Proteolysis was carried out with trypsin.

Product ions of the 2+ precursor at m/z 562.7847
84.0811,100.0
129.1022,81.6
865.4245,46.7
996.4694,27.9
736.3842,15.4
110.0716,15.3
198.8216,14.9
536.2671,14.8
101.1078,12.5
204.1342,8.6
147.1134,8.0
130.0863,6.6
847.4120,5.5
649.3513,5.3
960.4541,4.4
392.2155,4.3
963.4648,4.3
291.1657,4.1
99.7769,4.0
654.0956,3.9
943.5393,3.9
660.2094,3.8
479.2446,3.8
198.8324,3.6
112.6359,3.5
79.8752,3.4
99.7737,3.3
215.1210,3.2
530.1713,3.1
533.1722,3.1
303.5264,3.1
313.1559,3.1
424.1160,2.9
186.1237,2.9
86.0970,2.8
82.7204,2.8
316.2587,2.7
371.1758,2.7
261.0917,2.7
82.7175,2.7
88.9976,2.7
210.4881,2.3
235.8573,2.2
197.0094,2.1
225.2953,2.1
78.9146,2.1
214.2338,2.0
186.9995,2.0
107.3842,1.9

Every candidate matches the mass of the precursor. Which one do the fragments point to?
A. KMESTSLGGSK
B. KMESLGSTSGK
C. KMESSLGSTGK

Select B (KMESLGSTSGK).

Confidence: secure
Peak identities: 84.0811 [imm(K-NH3)], 129.1022 [y_1-H2O], 865.4245 [y_9], 996.4694 [y_10], 736.3842 [y_8], 536.2671 [y_6], 101.1078 [a_1], 204.1342 [y_2], 147.1134 [y_1], 130.0863 [y_1-NH3], 847.4120 [y_9-H2O], 649.3513 [y_7], 960.4541 [b_10-H2O], 392.2155 [y_4], 291.1657 [y_3], 479.2446 [y_5], 186.1237 [y_2-H2O], 86.0970 [imm(L/I)], 371.1758 [b_3-H2O]